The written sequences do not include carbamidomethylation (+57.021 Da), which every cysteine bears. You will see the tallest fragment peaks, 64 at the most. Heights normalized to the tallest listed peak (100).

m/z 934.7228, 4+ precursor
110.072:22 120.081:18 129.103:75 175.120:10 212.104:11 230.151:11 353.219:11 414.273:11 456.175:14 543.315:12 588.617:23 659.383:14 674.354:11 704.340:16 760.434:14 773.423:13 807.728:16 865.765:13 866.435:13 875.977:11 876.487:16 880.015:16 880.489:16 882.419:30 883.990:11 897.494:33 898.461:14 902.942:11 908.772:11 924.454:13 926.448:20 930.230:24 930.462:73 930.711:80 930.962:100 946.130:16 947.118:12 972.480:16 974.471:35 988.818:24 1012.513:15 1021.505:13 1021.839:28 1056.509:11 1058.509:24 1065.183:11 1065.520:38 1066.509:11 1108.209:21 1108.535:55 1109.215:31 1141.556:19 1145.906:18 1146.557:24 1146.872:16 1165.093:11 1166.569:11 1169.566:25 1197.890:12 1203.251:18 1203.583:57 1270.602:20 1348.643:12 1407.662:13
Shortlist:
#1 KTALEMVQAAGTDRHCVTFVLHEEDHTLGNSLR 0.99
Chemical formula: C158H255N49O52S2; Mass error: +9.7 ppm; Bonds covered: 16 of 32; Protein match: DNA-directed RNA polymerases I and III subunit RPAC2 (POLR1D, P0DPB6); Protein positions: 24-56; Species: Homo sapiens
Labelled peaks:
110.072 22 H immonium
120.081 18 F immonium
129.103 75 unknown
175.120 10 y1
212.104 11 unknown
230.151 11 b2
353.219 11 unknown
414.273 11 b4
456.175 14 unknown
543.315 12 b5
588.617 23 unknown
659.383 14 y6
674.354 11 b6
704.340 16 y12++
760.434 14 y7
773.423 13 b7
807.728 16 unknown
865.765 13 b23+++
866.435 13 unknown
875.977 11 unknown
876.487 16 unknown
880.015 16 unknown
880.489 16 unknown
882.419 30 unknown
883.990 11 unknown
897.494 33 y8
898.461 14 unknown
902.942 11 unknown
908.772 11 b24+++
924.454 13 unknown
926.448 20 b17-NH3++
930.230 24 unknown
930.462 73 precursor-NH3++++
930.711 80 precursor-NH3++++ isotope
930.962 100 precursor-NH3++++ 2nd isotope
946.130 16 unknown
947.118 12 b25+++
972.480 16 unknown
974.471 35 unknown
988.818 24 unknown
1012.513 15 y9
1021.505 13 y27+++
1021.839 28 y27+++ isotope
1056.509 11 unknown
1058.509 24 unknown
1065.183 11 y28+++
1065.520 38 y28+++ isotope
1066.509 11 unknown
1108.209 21 y29+++
1108.535 55 b20++
1109.215 31 unknown
1141.556 19 y10
1145.906 18 y30+++
1146.557 24 unknown
1146.872 16 unknown
1165.093 11 b21++
1166.569 11 unknown
1169.566 25 y31+++
1197.890 12 unknown
1203.251 18 y32+++
1203.583 57 y32+++ isotope
1270.602 20 y11
1348.643 12 unknown
1407.662 13 y12

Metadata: The sample is from Homo sapiens. Digestion protease: trypsin. Fragmentation mode: HCD.